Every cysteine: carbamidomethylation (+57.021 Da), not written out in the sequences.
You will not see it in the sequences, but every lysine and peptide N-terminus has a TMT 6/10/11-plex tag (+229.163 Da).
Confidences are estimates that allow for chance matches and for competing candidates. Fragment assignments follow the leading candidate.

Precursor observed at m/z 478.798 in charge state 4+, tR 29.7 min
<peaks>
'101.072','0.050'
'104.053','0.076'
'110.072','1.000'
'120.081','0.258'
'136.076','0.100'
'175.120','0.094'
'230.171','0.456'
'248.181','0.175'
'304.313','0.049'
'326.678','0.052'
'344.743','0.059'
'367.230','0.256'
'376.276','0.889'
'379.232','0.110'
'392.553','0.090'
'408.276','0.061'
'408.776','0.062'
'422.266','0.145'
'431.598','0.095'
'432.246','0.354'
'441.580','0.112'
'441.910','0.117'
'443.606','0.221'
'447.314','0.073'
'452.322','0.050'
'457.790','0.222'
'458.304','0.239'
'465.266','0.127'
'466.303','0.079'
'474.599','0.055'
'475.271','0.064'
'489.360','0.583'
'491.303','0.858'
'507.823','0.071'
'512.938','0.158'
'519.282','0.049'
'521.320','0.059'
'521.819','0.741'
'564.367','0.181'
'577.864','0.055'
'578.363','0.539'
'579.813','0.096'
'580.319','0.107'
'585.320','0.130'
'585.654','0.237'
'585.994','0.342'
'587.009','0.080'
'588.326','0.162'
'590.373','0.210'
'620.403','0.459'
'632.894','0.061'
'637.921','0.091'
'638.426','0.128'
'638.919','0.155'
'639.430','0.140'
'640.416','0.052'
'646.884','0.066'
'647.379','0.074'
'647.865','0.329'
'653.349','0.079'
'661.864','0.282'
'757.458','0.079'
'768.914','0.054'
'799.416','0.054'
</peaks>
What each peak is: immonium Q 101.072; immonium M 104.053; immonium H 110.072; cleaved tag 230.171; b(2)++ 344.743; y(1) 376.276; y(4)++ 379.232; b(7)+++ 431.598; b(4)++ 457.790; b(8)+++ 475.271; y(2) 489.360; b(5)++ 521.819; b(6)++ 578.363; y(3) 620.403; b(7)++ 646.884; y(4) 757.458
Ranking:
  KTPEQLHMLK: confident
PTMs: only the fixed ones | Chemical formula: C78[13C]12H153N18[15N]3O21S | Explained intensity: 44% | Bond coverage: 7 of 9 | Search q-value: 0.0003 | From protein: Zinc fingers and homeoboxes protein 1 (Zhx1, Q8R515) | Organism: Rattus norvegicus | Residues whose order the peaks leave open: K1-T2, P3-E4

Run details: The analysed material came from Rattus norvegicus. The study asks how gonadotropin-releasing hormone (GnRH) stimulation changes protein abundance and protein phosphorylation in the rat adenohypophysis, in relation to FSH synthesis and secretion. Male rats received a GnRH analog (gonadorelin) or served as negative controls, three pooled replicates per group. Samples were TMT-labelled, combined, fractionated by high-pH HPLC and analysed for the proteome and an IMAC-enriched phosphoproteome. Recorded for this sample: material: adenohypophysis; multiplexed conditions: negative control and GnRH (gonadorelin) treated. Proteolysis: trypsin. Run on Q Exactive HF, fragmented with HCD.